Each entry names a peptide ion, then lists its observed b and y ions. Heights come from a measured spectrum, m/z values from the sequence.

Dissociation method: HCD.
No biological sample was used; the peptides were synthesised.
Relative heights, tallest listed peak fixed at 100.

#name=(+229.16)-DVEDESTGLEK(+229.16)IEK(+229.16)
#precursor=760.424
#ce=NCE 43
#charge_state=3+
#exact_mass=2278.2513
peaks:
345.197,100.0 <b1>
376.276,38.0 <y1>
444.266,23.0 <b2>
488.334,9.0 <y4^2+>
505.318,28.0 <y2>
552.855,5.0 <y5^2+>
573.308,24.0 <b3>
609.397,2.0 <y6^2+>
618.402,21.0 <y3>
637.908,4.0 <y7^2+>
688.335,65.0 <b4>
731.948,5.0 <y9^2+>
796.469,5.0 <y10^2+>
817.378,21.0 <b5>
831.435,6.0 <b11^2+>
853.982,2.0 <y11^2+>
904.410,11.0 <b6>
918.504,3.0 <y12^2+>
975.660,2.0 <y4>
1005.457,5.0 <b7>
1062.479,10.0 <b8>
1104.703,3.0 <y5>
1175.563,5.0 <b9>
1274.808,2.0 <y7>
1304.605,5.0 <b10>

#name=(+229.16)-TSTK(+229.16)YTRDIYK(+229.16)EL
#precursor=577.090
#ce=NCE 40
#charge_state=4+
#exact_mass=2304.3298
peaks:
132.102,14.6 <y1>
331.218,19.5 <b1>
418.250,14.6 <b2>
432.927,24.4 <b7^3+>
438.781,100.0 <b4^2+>
471.270,92.7 <b8^3+>
508.964,4.9 <b9^3+>
519.298,7.3 <b3>
520.313,68.3 <b5^2+>
563.319,9.8 <b10^3+>
570.837,31.7 <b6^2+>
583.343,4.9 <y7^2+>
596.354,4.9 <y10^3+>
618.402,58.5 <y3>
630.036,17.1 <y11^3+>
633.866,4.9 <y8^2+>
648.887,4.9 <b7^2+>
659.047,17.1 <y12^3+>
682.405,4.9 <b11^3+>
706.401,21.9 <b8^2+>
715.398,7.3 <y9^2+>
762.943,4.9 <b9^2+>
781.466,51.2 <y4>
844.475,12.2 <b10^2+>
894.550,21.9 <y5>
988.067,14.6 <y12^2+>
1009.577,14.6 <y6>

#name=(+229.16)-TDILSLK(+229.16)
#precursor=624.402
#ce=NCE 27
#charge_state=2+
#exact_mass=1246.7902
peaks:
331.218,24.0 <b1>
376.276,43.0 <y1>
446.245,100.0 <b2>
489.360,18.0 <y2>
559.329,35.0 <b3>
576.392,43.0 <y3>
672.413,37.0 <b4>
689.476,36.0 <y4>
759.445,14.0 <b5>
802.560,52.0 <y5>
872.529,11.0 <b6>
917.587,13.0 <y6>

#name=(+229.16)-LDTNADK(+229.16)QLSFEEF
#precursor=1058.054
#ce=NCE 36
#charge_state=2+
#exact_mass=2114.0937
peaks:
166.086,8.0 <y1>
295.129,2.0 <y2>
343.254,39.0 <b1>
424.171,1.0 <y3>
458.281,100.0 <b2>
559.329,13.0 <b3>
608.851,30.0 <b7^2+>
672.880,81.0 <b8^2+>
673.372,49.0 <b4>
729.422,46.0 <b9^2+>
744.409,12.0 <b5>
772.938,53.0 <b10^2+>
846.472,22.0 <b11^2+>
859.436,74.0 <b6>
910.993,40.0 <b12^2+>
975.515,23.0 <b13^2+>
1216.694,4.0 <b7>
1256.672,21.0 <y8>
1344.752,4.0 <b8>
1371.699,4.0 <y9>
1442.736,3.0 <y10>
1457.836,2.0 <b9>
1556.779,1.0 <y11>
1657.827,3.0 <y12>
1772.854,1.0 <y13>

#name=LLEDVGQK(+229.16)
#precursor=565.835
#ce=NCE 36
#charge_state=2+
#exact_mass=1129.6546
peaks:
227.175,31.0 <b2>
356.218,5.0 <b3>
376.276,63.0 <y1>
471.245,11.0 <b4>
504.334,50.0 <y2>
561.356,100.0 <y3>
660.424,28.0 <y4>
775.451,26.0 <y5>
904.494,26.0 <y6>
1017.578,2.0 <y7>

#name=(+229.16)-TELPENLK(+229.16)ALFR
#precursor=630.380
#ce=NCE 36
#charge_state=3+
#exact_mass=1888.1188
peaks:
175.119,79.0 <y1>
322.187,10.0 <y2>
331.218,21.0 <b1>
435.271,7.0 <y3>
460.260,72.0 <b2>
488.829,10.0 <y6^2+>
506.309,16.0 <y4>
545.850,55.0 <y7^2+>
573.345,100.0 <b3>
658.898,81.0 <y9^2+>
670.397,4.0 <b4>
692.416,55.0 <b8^2+>
715.440,53.0 <y10^2+>
727.935,73.0 <b9^2+>
779.961,35.0 <y11^2+>
784.477,57.0 <b10^2+>
799.440,37.0 <b5>
858.011,80.0 <b11^2+>
863.566,10.0 <y5>
913.483,25.0 <b6>
976.651,3.0 <y6>
1026.567,7.0 <b7>
1090.693,8.0 <y7>
1219.736,3.0 <y8>
1316.789,43.0 <y9>

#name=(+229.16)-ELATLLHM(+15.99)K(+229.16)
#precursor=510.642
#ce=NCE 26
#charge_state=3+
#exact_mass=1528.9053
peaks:
330.689,100.0 <y3^2+>
359.213,3.0 <b1>
376.276,30.0 <y1>
387.231,25.0 <y4^2+>
443.773,5.0 <y5^2+>
472.297,2.0 <b2>
494.297,2.0 <y6^2+>
504.308,62.0 <b7^2+>
523.311,66.0 <y2>
543.334,6.0 <b3>
577.826,21.0 <b8^2+>
586.357,4.0 <y8^2+>
644.382,30.0 <b4>
660.370,39.0 <y3>
757.466,68.0 <b5>
773.454,4.0 <y4>
870.550,82.0 <b6>

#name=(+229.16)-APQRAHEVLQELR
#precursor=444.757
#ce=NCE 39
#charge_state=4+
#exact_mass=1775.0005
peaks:
175.119,21.0 <y1>
288.203,26.0 <y2>
297.510,7.0 <b6^3+>
301.207,12.0 <b1>
340.524,14.0 <b7^3+>
341.714,13.0 <b4^2+>
373.547,3.0 <b8^3+>
377.232,10.0 <b5^2+>
417.246,17.0 <y3>
445.762,92.0 <b6^2+>
510.283,100.0 <b7^2+>
526.319,1.0 <b3>
545.304,32.0 <y4>
559.817,21.0 <b8^2+>
616.359,4.0 <b9^2+>
658.388,19.0 <y5>
753.457,1.0 <b5>
757.457,2.0 <y6>

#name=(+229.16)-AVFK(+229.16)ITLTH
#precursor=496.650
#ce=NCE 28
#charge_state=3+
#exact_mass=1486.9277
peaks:
156.077,40.0 <y1>
257.124,11.0 <y2>
301.207,1.0 <b1>
370.208,2.0 <y3>
400.276,1.0 <b2>
452.805,7.0 <b4^2+>
509.347,10.0 <b5^2+>
559.871,26.0 <b6^2+>
616.413,47.0 <b7^2+>
666.936,100.0 <b8^2+>

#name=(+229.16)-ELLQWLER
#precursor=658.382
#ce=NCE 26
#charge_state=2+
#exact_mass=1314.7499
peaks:
175.119,100.0 <y1>
304.162,6.0 <y2>
359.213,37.0 <b1>
417.246,5.0 <y3>
472.297,18.0 <b2>
585.381,20.0 <b3>
603.325,7.0 <y4>
713.440,42.0 <b4>
731.383,12.0 <y5>
844.468,13.0 <y6>
899.519,25.0 <b5>
957.552,23.0 <y7>
1012.603,19.0 <b6>
1141.646,43.0 <b7>

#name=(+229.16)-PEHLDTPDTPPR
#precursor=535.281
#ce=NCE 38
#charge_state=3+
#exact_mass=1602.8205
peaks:
175.119,8.0 <y1>
185.116,1.0 <y3^2+>
272.172,4.0 <y2>
297.166,69.0 <b3^2+>
341.680,17.0 <y6^2+>
353.708,11.0 <b4^2+>
369.224,25.0 <y3>
392.203,2.0 <y7^2+>
411.221,100.0 <b5^2+>
456.266,65.0 <b2>
461.745,8.0 <b6^2+>
470.272,81.0 <y4>
567.785,3.0 <b8^2+>
585.299,15.0 <y5>
593.324,56.0 <b3>
682.352,30.0 <y6>
706.409,3.0 <b4>
783.400,11.0 <y7>
821.435,10.0 <b5>
898.427,10.0 <y8>
922.483,2.0 <b6>
1011.511,2.0 <y9>